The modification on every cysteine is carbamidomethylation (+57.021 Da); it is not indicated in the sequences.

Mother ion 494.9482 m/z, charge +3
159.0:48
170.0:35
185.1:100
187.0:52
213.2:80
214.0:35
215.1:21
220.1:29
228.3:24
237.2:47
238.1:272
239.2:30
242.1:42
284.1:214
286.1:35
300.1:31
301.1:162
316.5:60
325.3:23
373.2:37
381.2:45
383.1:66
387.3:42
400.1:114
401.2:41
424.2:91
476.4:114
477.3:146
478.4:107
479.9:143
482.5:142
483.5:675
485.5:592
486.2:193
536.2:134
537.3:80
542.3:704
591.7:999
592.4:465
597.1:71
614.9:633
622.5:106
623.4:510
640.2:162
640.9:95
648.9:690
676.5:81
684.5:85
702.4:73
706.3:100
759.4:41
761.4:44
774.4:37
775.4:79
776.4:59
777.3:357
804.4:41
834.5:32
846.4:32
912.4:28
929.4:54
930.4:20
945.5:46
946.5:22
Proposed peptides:
1. WNVSR[+6.0201]PSLLADSK[+4.0251] (very high, 99%)
PTMs: a heavy SILAC label on R5 and a SILAC label on K13 | Molecular formula: C59[13C]6H101[2H]4N19O20 | Monoisotopic mass: 1481.8236 Da | Protein's organism: Homo sapiens | Observed mass: 1481.823 Da
Annotated peaks:
591.7,y11^2
542.3,y10^2
648.9,y12^2
623.4,b11^2
238.1,y2
284.1,b2-NH3
301.1,b2
400.1,b3
424.2,y4
383.1,b3-NH3
401.2,b3+i
834.5,y8
220.1,y2-H2O

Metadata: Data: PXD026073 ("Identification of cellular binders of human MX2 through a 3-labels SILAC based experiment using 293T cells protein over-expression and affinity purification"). The sample material stems from Homo sapiens. SILAC-labelled 293T cells transfected with tagged constructs; streptavidin affinity purification; pooled samples on SDS-PAGE, in-gel trypsin digestion; nanoLC C18 reversed phase, Orbitrap Velos Pro, data-dependent Top20 CID. The sample: strain: 293T; material: cell lysate; extract: streptavidin affinity purification. Enzyme used for proteolysis: trypsin. What were the spectra measured on? LTQ Orbitrap Velos. The fragment scans are low resolution (about ±0.5 m/z).